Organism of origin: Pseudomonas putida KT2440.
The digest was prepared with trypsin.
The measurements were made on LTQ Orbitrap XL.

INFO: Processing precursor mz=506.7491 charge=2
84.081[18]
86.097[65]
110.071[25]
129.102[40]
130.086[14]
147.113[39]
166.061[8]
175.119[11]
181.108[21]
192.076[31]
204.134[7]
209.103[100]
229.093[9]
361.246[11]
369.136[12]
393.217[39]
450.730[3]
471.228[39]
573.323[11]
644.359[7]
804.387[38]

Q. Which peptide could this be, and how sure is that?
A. AHC(cam)APDTLK
ID confidence: near certain

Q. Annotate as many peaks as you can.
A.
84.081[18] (immonium K-NH3)
86.097[65] (immonium L/I)
110.071[25] (immonium H)
129.102[40] (y1-H2O)
130.086[14] (y1-NH3)
147.113[39] (y1)
166.061[8] (?)
175.119[11] (?)
181.108[21] (a2)
192.076[31] (?)
204.134[7] (?)
209.103[100] (b2)
229.093[9] (?)
361.246[11] (y3)
369.136[12] (b3)
393.217[39] (?)
450.730[3] (?)
471.228[39] (y8 2+)
573.323[11] (y5)
644.359[7] (y6)
804.387[38] (y7)

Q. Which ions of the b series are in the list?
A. b2 and b3.